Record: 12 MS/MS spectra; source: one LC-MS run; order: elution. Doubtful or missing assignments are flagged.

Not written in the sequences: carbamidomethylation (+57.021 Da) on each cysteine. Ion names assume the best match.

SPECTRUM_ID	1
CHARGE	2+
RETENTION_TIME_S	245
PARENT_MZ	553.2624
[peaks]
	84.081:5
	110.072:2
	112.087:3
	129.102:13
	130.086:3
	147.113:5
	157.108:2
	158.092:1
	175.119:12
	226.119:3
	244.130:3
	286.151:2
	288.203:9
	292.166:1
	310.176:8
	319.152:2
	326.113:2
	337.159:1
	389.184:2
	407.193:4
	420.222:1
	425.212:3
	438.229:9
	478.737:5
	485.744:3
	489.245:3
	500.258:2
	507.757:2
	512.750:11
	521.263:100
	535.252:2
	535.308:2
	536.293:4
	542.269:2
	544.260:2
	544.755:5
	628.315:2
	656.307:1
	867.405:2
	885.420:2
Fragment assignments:
521.263: prec-CH4SO²⁺
175.119: y1
544.755: prec-NH3²⁺
112.087: imm. R-NH3
544.260: prec-H2O²⁺
628.315: a5
542.269: b4
500.258: y4-CH4SO
885.420: y7-CH4SO
157.108: y1-H2O
867.405: b7-CH4SO
286.151: y2-NH3
656.307: b5
158.092: y1-NH3
Top candidate: RQQENM(+15.99)QR - strong
PTMs: oxidation on M6; Elemental formula: C41H72N18O16S; Error: +0.7 ppm; Organism: Homo sapiens

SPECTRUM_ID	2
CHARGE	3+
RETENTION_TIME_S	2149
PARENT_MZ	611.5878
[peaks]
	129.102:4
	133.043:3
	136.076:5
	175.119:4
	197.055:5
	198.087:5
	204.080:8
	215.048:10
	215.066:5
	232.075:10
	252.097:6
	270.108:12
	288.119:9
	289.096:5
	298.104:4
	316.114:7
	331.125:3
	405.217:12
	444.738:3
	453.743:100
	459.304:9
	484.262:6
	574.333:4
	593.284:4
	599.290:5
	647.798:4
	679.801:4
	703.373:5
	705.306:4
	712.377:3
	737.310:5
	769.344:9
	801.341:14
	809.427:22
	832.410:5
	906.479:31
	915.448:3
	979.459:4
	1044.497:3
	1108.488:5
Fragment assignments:
801.341: y14²⁺
232.075: b2
459.304: y4
769.344: y14-CH4SO²⁺
204.080: a2
832.410: y7
136.076: imm. Y
289.096: b3
737.310: y12²⁺
1108.488: y9
703.373: y6
679.801: y11²⁺
574.333: y5
979.459: y8
129.102: y1-H2O
647.798: y11-CH4SO²⁺
915.448: y8-CH4SO
133.043: imm. C(cam)
1044.497: y9-CH4SO
331.125: int(GADS)
Top candidate: ACGADSYEM(+15.99)EEDGVRK - very strong
PTMs: oxidation on M9; Elemental formula: C72H113N21O31S2; Error: +3.4 ppm; Organism: Homo sapiens

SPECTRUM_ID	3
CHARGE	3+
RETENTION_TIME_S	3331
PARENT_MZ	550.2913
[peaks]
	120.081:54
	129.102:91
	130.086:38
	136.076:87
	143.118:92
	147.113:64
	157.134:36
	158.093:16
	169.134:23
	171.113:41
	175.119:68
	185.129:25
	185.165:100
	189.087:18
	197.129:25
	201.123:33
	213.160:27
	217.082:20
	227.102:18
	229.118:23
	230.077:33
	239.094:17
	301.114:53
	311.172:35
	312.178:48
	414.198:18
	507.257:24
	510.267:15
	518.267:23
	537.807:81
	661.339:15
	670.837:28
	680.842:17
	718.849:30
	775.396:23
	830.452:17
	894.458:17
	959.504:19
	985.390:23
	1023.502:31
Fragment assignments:
185.165: a2
129.102: y1-H2O
147.113: y1
301.114: int(DNA)
130.086: y1-NH3
1023.502: y8
718.849: y12²⁺
213.160: b2
775.396: y13²⁺
518.267: y4-H2O
959.504: y8-CH4SO
414.198: int(LDNA)
894.458: y7
661.339: y11²⁺
Top candidate: VLDNAIETEKM(+15.99)IEK - strong
PTMs: oxidation on M11; Elemental formula: C70H121N17O26S; Error: +8.0 ppm; Organism: Homo sapiens

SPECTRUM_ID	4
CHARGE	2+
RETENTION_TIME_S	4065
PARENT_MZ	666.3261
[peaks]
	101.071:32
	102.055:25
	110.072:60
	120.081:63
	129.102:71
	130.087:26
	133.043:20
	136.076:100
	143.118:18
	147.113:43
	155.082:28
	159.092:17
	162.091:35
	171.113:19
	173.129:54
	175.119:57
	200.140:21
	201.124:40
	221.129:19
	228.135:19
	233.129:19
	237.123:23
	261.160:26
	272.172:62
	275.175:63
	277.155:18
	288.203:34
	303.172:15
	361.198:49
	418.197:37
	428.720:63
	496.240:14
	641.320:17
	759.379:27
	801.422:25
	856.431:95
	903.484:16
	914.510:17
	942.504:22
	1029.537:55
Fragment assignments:
136.076: imm. Y
428.720: y7²⁺
175.119: y1
361.198: y2
759.379: y6
159.092: imm. W
496.240: int(PPSVD)
Top candidate: GTGPYPPSVDWR - strong
PTMs: none; Elemental formula: C61H86N16O18; Error: +5.3 ppm; Organism: Homo sapiens

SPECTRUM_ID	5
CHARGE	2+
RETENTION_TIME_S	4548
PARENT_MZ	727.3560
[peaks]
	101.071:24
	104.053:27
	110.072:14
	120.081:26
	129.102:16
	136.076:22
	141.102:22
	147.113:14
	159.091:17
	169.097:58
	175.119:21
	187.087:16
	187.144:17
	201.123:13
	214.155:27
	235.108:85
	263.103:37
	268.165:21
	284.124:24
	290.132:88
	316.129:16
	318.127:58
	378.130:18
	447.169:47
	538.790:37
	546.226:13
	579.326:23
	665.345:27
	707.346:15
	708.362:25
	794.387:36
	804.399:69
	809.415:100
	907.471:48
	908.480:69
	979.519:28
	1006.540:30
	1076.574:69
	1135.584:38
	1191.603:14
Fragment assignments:
809.415: y6
235.108: a2
1076.574: y9
908.480: y7
169.097: int(PA)
538.790: y9²⁺
263.103: b2
979.519: y8
120.081: imm. F
708.362: y5
284.124: int(DPA)
101.071: imm. Q
579.326: y4
136.076: imm. Y
141.102: int(PA-CO)
175.119: y1
268.165: int(PAV)
378.130: b3
1191.603: y10
546.226: b5
201.123: int(VT)
Top candidate: DFDPAVTEYIQR - very strong
PTMs: none; Elemental formula: C65H96N16O22; Error: +6.1 ppm; Organism: Homo sapiens

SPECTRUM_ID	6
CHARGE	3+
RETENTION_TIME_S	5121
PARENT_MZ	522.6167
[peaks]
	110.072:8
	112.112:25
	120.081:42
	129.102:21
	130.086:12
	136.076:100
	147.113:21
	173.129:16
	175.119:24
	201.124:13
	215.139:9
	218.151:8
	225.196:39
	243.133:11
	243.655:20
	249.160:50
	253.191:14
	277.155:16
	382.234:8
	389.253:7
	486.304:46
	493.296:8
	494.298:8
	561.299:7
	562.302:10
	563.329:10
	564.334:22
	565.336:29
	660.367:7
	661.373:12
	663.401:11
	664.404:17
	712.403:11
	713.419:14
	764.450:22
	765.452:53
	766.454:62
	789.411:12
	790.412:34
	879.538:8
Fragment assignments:
136.076: imm. Y
486.304: y4
120.081: imm. F
175.119: y1
243.655: y4²⁺
389.253: y3
Top candidate: ADDKIYFGGLPTLR - strong
PTMs: none; Elemental formula: C72H112N18O21; Error: +2.1 ppm; Organism: Homo sapiens

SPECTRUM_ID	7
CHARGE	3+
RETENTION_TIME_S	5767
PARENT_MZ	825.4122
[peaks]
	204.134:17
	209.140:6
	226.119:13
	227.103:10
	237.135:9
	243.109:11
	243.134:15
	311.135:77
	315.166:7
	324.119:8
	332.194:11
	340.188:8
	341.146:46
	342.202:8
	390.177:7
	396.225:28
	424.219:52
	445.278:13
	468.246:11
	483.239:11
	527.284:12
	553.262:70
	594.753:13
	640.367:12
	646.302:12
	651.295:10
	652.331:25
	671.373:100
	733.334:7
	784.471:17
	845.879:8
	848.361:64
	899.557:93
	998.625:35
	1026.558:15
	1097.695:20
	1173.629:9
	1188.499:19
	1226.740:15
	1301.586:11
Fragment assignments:
671.373: y6
848.361: b7
341.146: int(DPQ)
1188.499: b10
204.134: y2
1026.558: y9
594.753: b10²⁺
445.278: y4
646.302: b5
332.194: y3
1301.586: b11
483.239: b4
468.246: int(QIPE)
651.295: b11²⁺
1173.629: y10
237.135: b2
845.879: b14²⁺
340.188: int(IPE)
315.166: y3-NH3
390.177: int(FNQ)
733.334: b6
209.140: a2
Top candidate: HVM(+15.99)VYSDPQDLFNQIPELQGK - very strong
PTMs: oxidation on M3; Elemental formula: C110H168N28O35S; Error: +8.1 ppm; Organism: Homo sapiens

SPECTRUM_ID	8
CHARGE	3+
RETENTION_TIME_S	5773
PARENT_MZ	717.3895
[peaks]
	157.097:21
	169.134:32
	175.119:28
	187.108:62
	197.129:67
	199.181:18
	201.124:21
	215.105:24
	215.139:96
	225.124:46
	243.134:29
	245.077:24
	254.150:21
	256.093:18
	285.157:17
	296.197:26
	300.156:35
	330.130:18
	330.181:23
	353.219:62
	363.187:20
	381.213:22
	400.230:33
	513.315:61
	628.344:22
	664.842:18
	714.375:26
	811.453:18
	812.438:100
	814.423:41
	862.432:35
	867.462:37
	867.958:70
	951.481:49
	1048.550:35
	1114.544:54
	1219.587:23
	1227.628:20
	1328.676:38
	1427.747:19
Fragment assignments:
812.438: y13²⁺
215.139: a2
867.958: y14-NH3²⁺
197.129: int(PV)
513.315: y4
1114.544: y8
951.481: y7
225.124: b2-H2O
814.423: y6
1328.676: y10
300.156: b3
400.230: y3
169.134: int(PV-CO)
243.134: b2
175.119: y1
296.197: int(PVV)
714.375: y11²⁺
381.213: b4-H2O
628.344: y5
201.124: int(VT)
157.097: int(GV)
1227.628: y9
1427.747: y11
664.842: y10²⁺
285.157: int(GVQ)
Top candidate: ELGVQPVVTLYHWDLPQR - very strong
PTMs: none; Elemental formula: C100H152N26O27; Error: +6.8 ppm; Organism: Homo sapiens

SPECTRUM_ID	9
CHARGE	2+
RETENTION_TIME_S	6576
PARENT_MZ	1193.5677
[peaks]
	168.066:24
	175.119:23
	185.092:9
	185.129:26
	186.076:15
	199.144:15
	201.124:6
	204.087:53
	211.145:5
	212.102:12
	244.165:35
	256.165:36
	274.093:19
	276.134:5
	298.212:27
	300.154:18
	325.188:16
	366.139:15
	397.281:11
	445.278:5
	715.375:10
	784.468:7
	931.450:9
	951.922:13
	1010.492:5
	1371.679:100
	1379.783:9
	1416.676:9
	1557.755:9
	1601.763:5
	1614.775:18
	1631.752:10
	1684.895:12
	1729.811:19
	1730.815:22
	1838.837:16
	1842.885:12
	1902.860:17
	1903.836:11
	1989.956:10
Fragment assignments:
256.165: b3
244.165: y2
298.212: int(IAL)
185.129: b2
300.154: int(ALD)
1838.837: y16-CH4SO
951.922: y16²⁺
715.375: y6
931.450: y8
Top candidate: AIALDPSSGFM(+15.99)YWTDWGEVPK - strong
PTMs: oxidation on M11; Elemental formula: C111H156N24O33S; Error: +9.3 ppm; Organism: Homo sapiens

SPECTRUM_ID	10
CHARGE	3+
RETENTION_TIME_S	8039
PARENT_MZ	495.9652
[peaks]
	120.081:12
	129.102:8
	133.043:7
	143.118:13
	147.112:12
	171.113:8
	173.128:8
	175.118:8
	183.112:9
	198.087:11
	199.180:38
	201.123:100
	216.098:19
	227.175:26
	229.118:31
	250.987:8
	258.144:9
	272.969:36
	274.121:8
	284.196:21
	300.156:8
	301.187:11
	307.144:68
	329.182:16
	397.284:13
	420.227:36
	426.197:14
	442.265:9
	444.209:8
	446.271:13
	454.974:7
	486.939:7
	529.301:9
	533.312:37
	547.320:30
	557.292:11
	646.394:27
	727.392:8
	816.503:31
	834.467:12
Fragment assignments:
201.123: a2
307.144: y2
533.312: y4
420.227: y3
816.503: y7
229.118: b2
646.394: y5
284.196: int(GLI)
216.098: int(ASG)
329.182: int(IASG)
426.197: b5-H2O
143.118: int(GL-CO)
147.112: y1
557.292: b6
198.087: int(ASG-H2O)
258.144: int(SGL)
529.301: a6
727.392: b8
274.121: int(IC)
171.113: int(GL)
129.102: y1-H2O
300.156: b3
444.209: b5
133.043: imm. C(cam)
Top candidate: DIASGLIGLLLICK - very strong
PTMs: only the fixed ones; Elemental formula: C67H120N16O19S; Error: +6.8 ppm; Organism: Homo sapiens
Apparently also in the isolation window: LISQIVSSITASLR (3+, m/z 496.64): y1 175.118, b2 227.175, b4 442.265, y4 446.271, y5 547.320, y8 834.467

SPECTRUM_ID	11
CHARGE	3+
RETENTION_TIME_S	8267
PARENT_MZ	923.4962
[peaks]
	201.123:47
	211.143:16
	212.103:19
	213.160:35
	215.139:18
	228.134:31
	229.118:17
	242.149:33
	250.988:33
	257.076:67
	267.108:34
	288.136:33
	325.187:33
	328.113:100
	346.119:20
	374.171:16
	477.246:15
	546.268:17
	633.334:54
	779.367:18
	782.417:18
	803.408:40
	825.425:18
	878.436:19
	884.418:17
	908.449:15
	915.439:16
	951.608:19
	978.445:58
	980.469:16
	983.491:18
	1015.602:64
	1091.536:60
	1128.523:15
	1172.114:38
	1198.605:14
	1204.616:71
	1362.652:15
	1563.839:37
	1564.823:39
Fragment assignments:
1204.616: b11
1091.536: b10
978.445: b9
477.246: y8²⁺
Top candidate: EFGDSLSLEILQIIKESQQQHGLR - weak / VILSTNIAETSITINDVVYVIDSCK picked at isotope +1 - very weak
More than one peptide fits the precursor and some of the fragments.

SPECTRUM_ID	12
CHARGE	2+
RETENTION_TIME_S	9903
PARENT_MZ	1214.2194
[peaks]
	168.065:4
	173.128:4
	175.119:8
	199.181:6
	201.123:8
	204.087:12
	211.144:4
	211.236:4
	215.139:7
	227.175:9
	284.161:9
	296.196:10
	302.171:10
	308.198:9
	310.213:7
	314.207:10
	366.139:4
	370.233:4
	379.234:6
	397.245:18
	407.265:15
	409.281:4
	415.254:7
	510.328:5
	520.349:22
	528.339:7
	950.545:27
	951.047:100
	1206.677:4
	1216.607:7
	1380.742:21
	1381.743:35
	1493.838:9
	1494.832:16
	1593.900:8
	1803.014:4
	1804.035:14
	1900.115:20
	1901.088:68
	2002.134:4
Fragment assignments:
1381.743: y12+i
950.545: y17²⁺
520.349: int(PPLVL)
1380.742: y12
1494.832: y13+i
407.265: int(PPLV)
314.207: b3
302.171: int(SLT)
296.196: b3-H2O
227.175: b2
1493.838: y13
284.161: int(SLT-H2O)
308.198: int(PPL)
415.254: int(LSLT)
310.213: int(PLV)
528.339: b5
199.181: a2
510.328: b5-H2O
409.281: b4-H2O
1803.014: y16
Top candidate: LLSLTPPLVLPALEEFFTSLVK - strong
PTMs: none; Elemental formula: C118H191N23O31; Error: +6.8 ppm; Organism: Homo sapiens

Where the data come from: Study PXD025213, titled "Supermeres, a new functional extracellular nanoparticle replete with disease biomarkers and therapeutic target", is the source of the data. Material from Homo sapiens was analysed. Proteolytic enzyme: trypsin. Fragmentation was carried out by HCD, with Q Exactive Plus as the instrument.